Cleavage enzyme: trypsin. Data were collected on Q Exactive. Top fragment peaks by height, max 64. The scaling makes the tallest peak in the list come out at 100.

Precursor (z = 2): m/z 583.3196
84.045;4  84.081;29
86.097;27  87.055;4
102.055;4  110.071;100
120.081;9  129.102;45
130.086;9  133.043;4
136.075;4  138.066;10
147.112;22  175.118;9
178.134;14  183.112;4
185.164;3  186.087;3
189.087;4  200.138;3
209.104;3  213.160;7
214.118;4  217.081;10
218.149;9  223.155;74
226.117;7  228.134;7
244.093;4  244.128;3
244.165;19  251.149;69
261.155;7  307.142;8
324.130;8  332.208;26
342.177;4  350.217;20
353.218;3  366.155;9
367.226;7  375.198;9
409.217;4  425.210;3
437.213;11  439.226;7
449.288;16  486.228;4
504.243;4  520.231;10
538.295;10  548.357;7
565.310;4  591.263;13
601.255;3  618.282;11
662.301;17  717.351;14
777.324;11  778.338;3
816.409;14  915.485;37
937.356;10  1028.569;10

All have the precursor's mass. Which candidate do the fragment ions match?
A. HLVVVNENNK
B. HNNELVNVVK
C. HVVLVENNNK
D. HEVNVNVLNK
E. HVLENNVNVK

A = HLVVVNENNK.

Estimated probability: 99%
Marked peaks: imm E-H2O = 84.045, imm K-NH3 = 84.081, imm L/I = 86.097, imm N = 87.055, imm E = 102.055, imm H = 110.071, y1-H2O = 129.102, y1-NH3 = 130.086, y1 = 147.112, int(LV-CO) = 185.164, int(LV) = 213.160, int(VN) = 214.118, a2 = 223.155, int(NE) = 244.093, y2-NH3 = 244.128, b2 = 251.149, y2 = 261.155, b3-H2O = 332.208, b3 = 350.217, y3 = 375.198, b4 = 449.288, y4-H2O = 486.228, y4 = 504.243, b5 = 548.357, y5-NH3 = 601.255, y5 = 618.282, y6 = 717.351, y8 = 915.485, y9 = 1028.569